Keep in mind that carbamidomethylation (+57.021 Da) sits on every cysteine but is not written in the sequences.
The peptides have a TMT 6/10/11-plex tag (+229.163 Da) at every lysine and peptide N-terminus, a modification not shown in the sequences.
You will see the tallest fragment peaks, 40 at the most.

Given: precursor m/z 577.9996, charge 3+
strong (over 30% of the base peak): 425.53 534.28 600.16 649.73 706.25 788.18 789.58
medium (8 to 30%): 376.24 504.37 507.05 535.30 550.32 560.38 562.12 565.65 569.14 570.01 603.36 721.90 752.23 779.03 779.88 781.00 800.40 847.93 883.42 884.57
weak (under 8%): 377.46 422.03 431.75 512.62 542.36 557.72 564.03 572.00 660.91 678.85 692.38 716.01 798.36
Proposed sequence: FKDYADVLFR (very likely, 95%)
Mods: only the fixed ones
Elemental formula: C77[13C]8H128N16[15N]2O20
Calculated mass: 1730.9761 Da
Share of listed intensity explained: 46%
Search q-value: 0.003
Taxon: Mus musculus
Precursor neutral mass: 1730.977 Da
Matched peaks:
425.53: b3++
507.05: b4++
534.28: y4
535.30: y4 isotope
542.36: b5++
572.00: precursor-H2O+++
600.16: b6++
649.73: b7++
706.25: b8++
883.42: y7

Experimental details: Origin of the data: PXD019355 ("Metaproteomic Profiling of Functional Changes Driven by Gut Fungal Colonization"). Species of origin: Mus musculus. Sample conditions: material: jejunal tissue. Digest: trypsin. Mass spectrometer Orbitrap Fusion Lumos, fragmentation CID. Fragment tolerance: 0.5 m/z.